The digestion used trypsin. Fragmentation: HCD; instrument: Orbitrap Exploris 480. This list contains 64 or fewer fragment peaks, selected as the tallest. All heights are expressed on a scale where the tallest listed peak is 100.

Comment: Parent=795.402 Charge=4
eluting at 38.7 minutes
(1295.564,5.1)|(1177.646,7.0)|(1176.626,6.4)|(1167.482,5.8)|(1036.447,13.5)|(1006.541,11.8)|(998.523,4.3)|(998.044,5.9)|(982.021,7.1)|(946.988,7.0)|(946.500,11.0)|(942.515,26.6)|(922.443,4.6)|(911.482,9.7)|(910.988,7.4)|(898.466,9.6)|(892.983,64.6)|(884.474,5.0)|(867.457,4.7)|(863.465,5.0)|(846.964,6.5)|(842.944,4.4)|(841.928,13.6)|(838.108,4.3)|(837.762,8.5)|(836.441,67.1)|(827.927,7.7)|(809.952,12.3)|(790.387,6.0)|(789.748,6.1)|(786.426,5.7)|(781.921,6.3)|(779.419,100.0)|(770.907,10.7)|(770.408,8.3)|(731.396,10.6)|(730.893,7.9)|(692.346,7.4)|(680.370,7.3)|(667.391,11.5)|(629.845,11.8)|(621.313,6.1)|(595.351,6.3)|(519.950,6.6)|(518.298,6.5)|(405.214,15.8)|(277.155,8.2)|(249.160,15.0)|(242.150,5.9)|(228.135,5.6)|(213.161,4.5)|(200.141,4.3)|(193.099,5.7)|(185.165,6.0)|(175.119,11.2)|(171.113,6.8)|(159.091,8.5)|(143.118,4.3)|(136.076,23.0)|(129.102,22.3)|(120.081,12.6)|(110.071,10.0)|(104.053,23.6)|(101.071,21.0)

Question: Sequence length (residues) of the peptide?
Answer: 27 residues in total.

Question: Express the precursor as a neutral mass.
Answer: Result 3177.579 Da; calc: (m/z − 1.00728) × 4.

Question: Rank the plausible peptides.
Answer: YLQLCADDNMQVINPTTPAQYFHALRR (0.90)

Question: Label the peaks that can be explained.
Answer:
| m/z | ion |
|---|---|
| 101.071 | imm. Q |
| 104.053 | imm. M |
| 110.071 | imm. H |
| 120.081 | imm. F |
| 136.076 | imm. Y |
| 175.119 | y1 |
| 185.165 | int(VI-CO) |
| 200.141 | int(QV-CO) |
| 213.161 | int(VI) |
| 228.135 | int(QV) |
| 242.150 | int(LQ) |
| 249.160 | a2 |
| 277.155 | b2 |
| 405.214 | b3 |
| 518.298 | b4 |
| 519.950 | y13+++ |
| 621.313 | b5 |
| 629.845 | y10++ |
| 680.370 | y11++ |
| 692.346 | b6 |
| 730.893 | y12++ |
| 731.396 | y12++ M+1 |
| 770.408 | y13-H2O++ |
| 770.907 | y13-NH3++ |
| 779.419 | y13++ |
| 827.927 | y14-NH3++ |
| 836.441 | y14++ |
| 884.474 | y15-NH3++ |
| 892.983 | y15++ |
| 942.515 | y16++ |
| 1006.541 | y17++ |
| 1036.447 | b9 |
| 1167.482 | b10 |

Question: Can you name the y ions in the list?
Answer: y1, y10, y11, y12, y13, y14, y15, y16 and y17.